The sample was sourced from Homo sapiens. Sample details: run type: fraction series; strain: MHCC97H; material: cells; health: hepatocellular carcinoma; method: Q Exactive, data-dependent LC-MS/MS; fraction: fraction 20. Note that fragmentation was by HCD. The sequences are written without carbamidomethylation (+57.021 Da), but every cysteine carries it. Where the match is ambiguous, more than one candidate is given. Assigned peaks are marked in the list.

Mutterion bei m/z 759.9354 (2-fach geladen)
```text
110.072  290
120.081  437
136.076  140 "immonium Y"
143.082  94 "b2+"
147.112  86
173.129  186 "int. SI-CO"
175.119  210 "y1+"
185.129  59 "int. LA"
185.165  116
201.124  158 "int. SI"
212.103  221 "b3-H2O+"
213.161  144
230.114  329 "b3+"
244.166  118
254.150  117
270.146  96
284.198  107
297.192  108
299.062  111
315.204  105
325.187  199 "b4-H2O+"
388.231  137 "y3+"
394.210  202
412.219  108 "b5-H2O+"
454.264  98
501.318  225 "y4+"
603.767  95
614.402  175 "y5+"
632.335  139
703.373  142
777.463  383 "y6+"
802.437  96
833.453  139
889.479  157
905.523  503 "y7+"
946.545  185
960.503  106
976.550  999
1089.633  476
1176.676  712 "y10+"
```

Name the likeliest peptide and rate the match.
AASISLAQYLINVR
P(correct): 99%
Lower-ranked matches: nothing close

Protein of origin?
Poly(rC)-binding protein 2 (PCBP2, Q15366), residues 341 to 354.

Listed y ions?
y1, y3, y4, y5, y6, y7 and y10.